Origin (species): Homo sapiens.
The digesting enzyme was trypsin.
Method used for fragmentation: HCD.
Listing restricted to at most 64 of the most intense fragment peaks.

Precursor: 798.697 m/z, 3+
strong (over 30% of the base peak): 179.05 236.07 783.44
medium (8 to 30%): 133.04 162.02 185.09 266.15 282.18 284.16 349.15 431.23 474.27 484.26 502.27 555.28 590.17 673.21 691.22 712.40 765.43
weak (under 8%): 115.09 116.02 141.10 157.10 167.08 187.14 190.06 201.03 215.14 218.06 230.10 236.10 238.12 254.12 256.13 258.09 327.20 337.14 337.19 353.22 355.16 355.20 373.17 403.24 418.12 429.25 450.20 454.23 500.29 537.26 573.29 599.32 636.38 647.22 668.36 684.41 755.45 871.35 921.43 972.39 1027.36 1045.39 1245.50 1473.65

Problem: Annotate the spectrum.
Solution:
179.05 y1
236.07 y2
349.15 y3
450.20 y4
921.43 y9
256.13 b3
355.20 b4
502.27 b5
599.32 b6
712.40 b7
783.44 b8
1473.65 b14
218.06 y2-H2O
238.12 b3-H2O
484.26 b5-H2O
765.43 b8-H2O
141.10 a2
327.20 a4
474.27 a5
684.41 a7
157.10 PS-CO internal
167.08 PS-H2O internal
185.09 PS internal
187.14 TL-CO internal
215.14 TL internal
230.10 PC[+57.0215]-CO internal
258.09 PC[+57.0215] internal
266.15 PSV-H2O internal
282.18 PLA internal
284.16 PSV internal
373.17 TPSS internal
418.12 PC[+57.0215]C[+57.0215] internal
429.25 FPLA internal
431.23 PSVF internal
590.17 PC[+57.0215]C[+57.0215]GD internal
691.22 PC[+57.0215]C[+57.0215]GDT internal
133.04 imm. C(cam)

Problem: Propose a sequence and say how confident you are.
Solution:
* APSVFPLAPC[+57.0215]C[+57.0215]GDTPSSTVTLGC[+57.0215] (prob. 99%)

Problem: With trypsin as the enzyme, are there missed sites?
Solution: No missed cleavages.

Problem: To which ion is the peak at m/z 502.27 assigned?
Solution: The ion b5 gives the peak at m/z 502.27; it corresponds to the first 5 residues (APSVF), charge 1+.